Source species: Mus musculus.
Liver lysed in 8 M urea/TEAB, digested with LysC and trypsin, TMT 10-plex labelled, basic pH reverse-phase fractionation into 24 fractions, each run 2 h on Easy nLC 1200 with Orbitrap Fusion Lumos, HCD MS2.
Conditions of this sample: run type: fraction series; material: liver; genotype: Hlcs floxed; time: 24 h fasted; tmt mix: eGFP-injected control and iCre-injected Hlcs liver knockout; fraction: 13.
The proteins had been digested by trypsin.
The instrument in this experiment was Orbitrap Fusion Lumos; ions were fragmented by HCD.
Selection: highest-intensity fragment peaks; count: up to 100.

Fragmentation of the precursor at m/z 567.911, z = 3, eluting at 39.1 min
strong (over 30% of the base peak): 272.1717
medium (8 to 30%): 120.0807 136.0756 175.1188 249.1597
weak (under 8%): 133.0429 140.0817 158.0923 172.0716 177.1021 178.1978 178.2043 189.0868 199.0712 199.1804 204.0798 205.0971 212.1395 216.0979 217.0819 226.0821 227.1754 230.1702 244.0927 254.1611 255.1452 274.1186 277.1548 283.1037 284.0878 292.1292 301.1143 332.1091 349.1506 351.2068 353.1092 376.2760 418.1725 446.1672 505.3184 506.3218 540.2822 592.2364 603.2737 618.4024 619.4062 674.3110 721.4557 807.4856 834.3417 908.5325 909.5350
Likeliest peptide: YISGFGNEC[Carbamidomethyl]ASEDPR, 0.90
Formula: C71H104N20O27S | Matched intensity: 82% | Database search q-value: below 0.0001 | Protein: Homogentisate 1,2-dioxygenase (Hgd, O09173) | Location: 6-20 | Residues whose order the peaks leave open: Y1-I2, S3-E8, S11-D13
Identified fragments:
* 175.1188 = y1
* 272.1717 = y2
* 603.2737 = y5
* 674.3110 = y6
* 834.3417 = y7
* 277.1548 = b2
* 158.0923 = y1-17
* 254.1611 = y2-18
* 255.1452 = y2-17
* 249.1597 = a2
* 172.0716 = internal GN
* 177.1021 = internal GF-28
* 189.0868 = internal SE-28
* 199.0712 = internal SE-18
* 205.0971 = internal GF
* 216.0979 = internal NE-28
* 217.0819 = internal SE
* 226.0821 = internal NE-18
* 244.0927 = internal NE
* 274.1186 = internal SGF-18
* 283.1037 = internal GNE-18
* 292.1292 = internal SGF
* 301.1143 = internal GNE
* 332.1091 = internal SED
* 349.1506 = internal SGFG
* 120.0807 = imm F
* 133.0429 = imm C(cam)
* 136.0756 = imm Y